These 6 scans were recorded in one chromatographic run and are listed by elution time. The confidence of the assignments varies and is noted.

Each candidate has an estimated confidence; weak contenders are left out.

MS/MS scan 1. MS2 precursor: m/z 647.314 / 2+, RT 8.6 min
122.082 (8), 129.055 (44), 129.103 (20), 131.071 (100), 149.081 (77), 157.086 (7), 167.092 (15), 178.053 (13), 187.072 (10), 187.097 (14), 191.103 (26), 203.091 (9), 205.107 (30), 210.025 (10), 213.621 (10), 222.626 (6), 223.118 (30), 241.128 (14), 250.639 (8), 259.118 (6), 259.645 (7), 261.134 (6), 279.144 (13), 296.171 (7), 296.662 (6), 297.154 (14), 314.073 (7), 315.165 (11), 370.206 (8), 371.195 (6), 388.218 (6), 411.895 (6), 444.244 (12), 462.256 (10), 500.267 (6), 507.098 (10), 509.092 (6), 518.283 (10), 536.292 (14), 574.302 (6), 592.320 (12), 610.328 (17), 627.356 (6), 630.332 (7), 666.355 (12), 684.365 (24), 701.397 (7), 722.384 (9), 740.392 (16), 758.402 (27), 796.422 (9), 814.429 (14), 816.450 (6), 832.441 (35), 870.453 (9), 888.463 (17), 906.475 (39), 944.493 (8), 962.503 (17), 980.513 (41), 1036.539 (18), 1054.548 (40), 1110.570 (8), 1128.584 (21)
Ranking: none found

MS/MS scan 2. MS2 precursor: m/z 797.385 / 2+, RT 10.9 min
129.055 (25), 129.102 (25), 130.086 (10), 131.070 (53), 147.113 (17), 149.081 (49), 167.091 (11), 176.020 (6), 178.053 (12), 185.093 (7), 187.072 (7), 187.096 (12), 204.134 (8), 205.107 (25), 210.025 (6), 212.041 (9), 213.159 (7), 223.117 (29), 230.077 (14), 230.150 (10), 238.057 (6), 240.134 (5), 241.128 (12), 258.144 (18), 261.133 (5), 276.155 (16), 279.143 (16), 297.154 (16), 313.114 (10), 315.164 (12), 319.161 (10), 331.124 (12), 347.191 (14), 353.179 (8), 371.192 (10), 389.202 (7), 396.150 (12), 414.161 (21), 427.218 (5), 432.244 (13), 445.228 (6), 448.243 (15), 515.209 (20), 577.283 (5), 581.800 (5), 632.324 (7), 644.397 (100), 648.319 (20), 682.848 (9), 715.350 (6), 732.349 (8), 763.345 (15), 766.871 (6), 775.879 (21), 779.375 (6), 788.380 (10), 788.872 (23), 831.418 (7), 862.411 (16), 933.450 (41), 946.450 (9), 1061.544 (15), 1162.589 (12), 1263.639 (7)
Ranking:
1. (+43.01)-GETTTKAVDAETAEK, probability 0.85
Peak labels:
- y1, 147.113
- y2, 276.155
- y3, 347.191
- y4, 448.243
- y5, 577.283
- y6, 648.319
- y7, 763.345
- y8, 862.411
- y9, 933.450
- y10, 1061.544
- y11, 1162.589
- y11^2, 581.800
- y12, 1263.639
- y12^2, 632.324
- y13^2, 682.848
- b2, 230.077
- b3, 331.124
- b7, 732.349
- b8, 831.418
- b9, 946.450
- y1-H2O, 129.102
- y1-NH3, 130.086
- y2-H2O, 258.144
- b3-H2O, 313.114
- b4-H2O, 414.161
- b5-H2O, 515.209
- prec-H2O^2, 788.380
- prec-NH3^2, 788.872
- internal TTTK, 432.244

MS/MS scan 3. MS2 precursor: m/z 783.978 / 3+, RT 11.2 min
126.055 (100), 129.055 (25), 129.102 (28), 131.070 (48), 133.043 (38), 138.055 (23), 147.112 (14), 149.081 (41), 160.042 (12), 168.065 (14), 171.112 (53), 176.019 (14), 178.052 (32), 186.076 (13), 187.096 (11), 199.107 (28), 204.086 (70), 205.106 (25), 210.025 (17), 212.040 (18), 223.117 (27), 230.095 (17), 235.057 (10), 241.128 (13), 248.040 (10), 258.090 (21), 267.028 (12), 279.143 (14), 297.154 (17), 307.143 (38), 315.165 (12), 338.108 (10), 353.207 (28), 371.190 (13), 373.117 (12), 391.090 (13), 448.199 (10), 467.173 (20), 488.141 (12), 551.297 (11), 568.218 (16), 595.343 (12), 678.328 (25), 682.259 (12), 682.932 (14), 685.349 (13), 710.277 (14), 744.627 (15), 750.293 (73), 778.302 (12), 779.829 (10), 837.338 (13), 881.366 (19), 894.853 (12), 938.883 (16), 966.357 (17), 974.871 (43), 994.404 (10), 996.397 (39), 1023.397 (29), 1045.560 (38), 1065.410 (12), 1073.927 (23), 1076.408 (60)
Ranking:
1. SDTPC(+57.02)DDFTRC(+57.02)PTNNTC(+57.02)C(+57.02)K via the M+1 peak, probability 0.90
Peak labels:
- y1, 147.112
- y2, 307.143
- y3, 467.173
- y4, 568.218
- y5, 682.259
- y8, 994.404
- y12^2, 779.829
- y13^2, 837.338
- y14^2, 894.853
- y15^2, 974.871
- y16^2, 1023.397
- y17^2, 1073.927
- y1-H2O, 129.102
- y15-NH3^2, 966.357
- y17-NH3^2, 1065.410
- imm. C(cam), 133.043

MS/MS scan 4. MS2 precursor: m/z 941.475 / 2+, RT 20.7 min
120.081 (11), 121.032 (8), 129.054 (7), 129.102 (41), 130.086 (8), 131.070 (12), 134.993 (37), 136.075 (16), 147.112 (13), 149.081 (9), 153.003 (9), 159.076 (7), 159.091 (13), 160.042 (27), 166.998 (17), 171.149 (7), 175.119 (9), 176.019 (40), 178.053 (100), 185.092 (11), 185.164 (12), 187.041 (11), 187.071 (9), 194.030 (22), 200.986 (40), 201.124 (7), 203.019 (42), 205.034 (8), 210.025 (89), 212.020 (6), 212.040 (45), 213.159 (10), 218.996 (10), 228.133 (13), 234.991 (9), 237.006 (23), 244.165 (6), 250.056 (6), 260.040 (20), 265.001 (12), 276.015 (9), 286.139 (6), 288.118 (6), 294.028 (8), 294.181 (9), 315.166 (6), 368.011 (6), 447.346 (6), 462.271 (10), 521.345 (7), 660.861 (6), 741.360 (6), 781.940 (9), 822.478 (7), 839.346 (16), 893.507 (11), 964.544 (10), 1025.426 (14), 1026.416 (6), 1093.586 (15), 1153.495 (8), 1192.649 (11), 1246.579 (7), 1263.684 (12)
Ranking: unidentified

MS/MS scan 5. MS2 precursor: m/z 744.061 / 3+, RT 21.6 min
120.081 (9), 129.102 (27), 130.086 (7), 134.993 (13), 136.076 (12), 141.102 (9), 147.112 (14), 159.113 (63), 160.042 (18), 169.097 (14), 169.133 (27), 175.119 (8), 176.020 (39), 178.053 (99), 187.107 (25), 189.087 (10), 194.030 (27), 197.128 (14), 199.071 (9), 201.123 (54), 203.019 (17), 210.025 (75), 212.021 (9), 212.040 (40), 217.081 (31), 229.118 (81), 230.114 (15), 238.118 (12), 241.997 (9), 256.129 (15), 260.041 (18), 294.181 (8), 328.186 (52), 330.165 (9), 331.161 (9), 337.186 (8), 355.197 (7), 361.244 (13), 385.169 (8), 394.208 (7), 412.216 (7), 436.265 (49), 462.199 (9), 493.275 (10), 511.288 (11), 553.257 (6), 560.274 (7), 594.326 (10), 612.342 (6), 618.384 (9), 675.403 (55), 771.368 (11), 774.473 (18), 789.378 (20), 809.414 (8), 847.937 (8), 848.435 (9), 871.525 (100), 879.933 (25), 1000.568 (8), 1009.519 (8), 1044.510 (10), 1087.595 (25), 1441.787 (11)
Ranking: unassigned

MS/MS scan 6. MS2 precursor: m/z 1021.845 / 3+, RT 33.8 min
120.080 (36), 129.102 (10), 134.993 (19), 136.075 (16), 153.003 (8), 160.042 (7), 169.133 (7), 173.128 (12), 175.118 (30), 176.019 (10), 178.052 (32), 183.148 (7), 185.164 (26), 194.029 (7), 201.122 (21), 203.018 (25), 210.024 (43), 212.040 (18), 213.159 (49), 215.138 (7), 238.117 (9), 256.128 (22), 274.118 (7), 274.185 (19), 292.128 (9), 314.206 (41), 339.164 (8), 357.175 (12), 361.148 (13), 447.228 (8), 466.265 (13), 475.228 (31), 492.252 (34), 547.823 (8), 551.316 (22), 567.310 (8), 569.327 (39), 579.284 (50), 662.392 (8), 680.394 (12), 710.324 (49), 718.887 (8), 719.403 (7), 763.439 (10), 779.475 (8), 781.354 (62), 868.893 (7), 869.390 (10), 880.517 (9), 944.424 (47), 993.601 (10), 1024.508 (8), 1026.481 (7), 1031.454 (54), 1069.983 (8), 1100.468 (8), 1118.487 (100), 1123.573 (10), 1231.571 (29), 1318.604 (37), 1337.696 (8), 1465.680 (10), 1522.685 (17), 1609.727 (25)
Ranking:
1. LVTPTPGLTLTC(+57.02)TVSGFSLSSYDM(+15.99)GWVR via the M+2 peak, probability 0.45
Peak labels:
- y1, 175.118
- y2, 274.185
- b2, 213.159
- b3, 314.206
- b8, 779.475
- b9, 880.517
- b10, 993.601
- y27-H2O^2, 1465.680
- b13-H2O, 1337.696
- a2, 185.164
- imm. F, 120.080
- imm. Y, 136.075

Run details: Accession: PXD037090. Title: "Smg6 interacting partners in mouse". Taxonomy: Mus musculus. Conditions of this sample: material: testis lysate; treatment: immunoprecipitation with anti-SMG6. Enzyme: trypsin. Instrument and fragmentation method: LTQ Orbitrap Elite, HCD.